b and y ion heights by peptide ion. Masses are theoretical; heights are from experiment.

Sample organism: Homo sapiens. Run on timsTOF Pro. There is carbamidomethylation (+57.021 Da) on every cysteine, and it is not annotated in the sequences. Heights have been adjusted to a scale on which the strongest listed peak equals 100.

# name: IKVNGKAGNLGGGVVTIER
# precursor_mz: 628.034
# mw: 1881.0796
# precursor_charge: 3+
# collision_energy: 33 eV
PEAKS
304.162, 77 y2
341.255, 48 b3
455.298, 41 b4
518.293, 6 y4
617.362, 73 y5
714.402, 100 y15++
716.430, 63 y6
771.423, 33 y16++
773.452, 7 y7
830.473, 42 y8
887.495, 46 y9
1000.579, 63 y10
1114.621, 37 y11
1171.643, 65 y12
1242.680, 44 y13

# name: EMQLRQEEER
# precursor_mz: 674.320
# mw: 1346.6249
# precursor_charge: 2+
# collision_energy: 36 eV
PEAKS
389.149, 100 b3
433.204, 27 y3
562.247, 93 y4
658.334, 11 b5
690.305, 58 y5
786.393, 94 b6
915.435, 78 b7
1044.478, 67 b8
1173.521, 11 b9

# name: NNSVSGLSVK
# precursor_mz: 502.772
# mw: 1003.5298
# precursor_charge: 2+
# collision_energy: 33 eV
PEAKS
229.093, 66 b2
333.213, 89 y3
446.297, 31 y4
503.319, 78 y5
590.351, 77 y6
672.331, 52 b7
689.419, 81 y7
776.451, 100 y8
890.494, 44 y9